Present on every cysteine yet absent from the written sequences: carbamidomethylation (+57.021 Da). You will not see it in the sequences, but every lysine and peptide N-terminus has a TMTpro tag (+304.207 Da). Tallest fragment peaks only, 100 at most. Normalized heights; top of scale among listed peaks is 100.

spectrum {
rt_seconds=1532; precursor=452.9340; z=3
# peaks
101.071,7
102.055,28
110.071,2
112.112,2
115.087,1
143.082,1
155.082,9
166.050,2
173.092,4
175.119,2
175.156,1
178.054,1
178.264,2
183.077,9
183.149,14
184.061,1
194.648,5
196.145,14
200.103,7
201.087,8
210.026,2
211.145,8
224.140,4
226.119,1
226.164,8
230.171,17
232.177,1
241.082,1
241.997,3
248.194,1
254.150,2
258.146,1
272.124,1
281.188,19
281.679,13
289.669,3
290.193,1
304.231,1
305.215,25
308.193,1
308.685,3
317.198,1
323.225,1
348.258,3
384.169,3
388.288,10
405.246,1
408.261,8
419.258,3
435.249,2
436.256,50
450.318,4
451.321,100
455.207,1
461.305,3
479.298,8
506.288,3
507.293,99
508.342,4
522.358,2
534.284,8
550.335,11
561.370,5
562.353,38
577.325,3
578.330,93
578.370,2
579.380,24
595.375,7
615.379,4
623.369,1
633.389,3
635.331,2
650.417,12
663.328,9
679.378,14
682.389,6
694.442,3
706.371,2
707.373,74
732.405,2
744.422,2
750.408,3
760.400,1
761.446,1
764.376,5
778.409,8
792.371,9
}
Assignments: Q immonium 101.071, E immonium 102.055, internal AA-CO 115.087, internal AA 143.082, internal AE-CO 173.092, internal AE-H2O 183.077, internal AQ 200.103, internal AE 201.087, y1(2+) 226.164, internal AAE 272.124, y2-NH3(2+) 281.679, y2(2+) 290.193, whole tag 305.215, y3-NH3(2+) 317.198, a1 408.261, b1 436.256, y1 451.321, a2 479.298, b2 507.293, a3 550.335, y2-H2O 561.370, y2-NH3 562.353, b3 578.330, y2 579.380, y3-NH3 633.389, y3 650.417, a4 679.378, b4 707.373, b5-H2O 760.400, y4-H2O 761.446, b5 778.409
Peptide call: MAAEAQK, probability 99%
Mods: only the fixed ones
Elemental formula: C46[13C]14H103N11[15N]4O17S
Mass error: +5.4 ppm
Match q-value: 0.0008
Protein match: Myosin-7 (Myh7, Q91Z83)
Location: 1635-1641
Organism: Mus musculus
Observed mass: 1355.780 Da
Order taken from the database: none

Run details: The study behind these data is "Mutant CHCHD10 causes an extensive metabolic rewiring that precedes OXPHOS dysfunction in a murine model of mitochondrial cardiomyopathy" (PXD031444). The sample originates from Mus musculus. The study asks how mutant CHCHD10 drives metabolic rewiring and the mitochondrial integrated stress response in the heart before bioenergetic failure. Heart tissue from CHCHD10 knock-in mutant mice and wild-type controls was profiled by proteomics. Sample details: material: heart. Peptides were produced with trypsin as the protease. Acquisition: HCD on Orbitrap Fusion Lumos.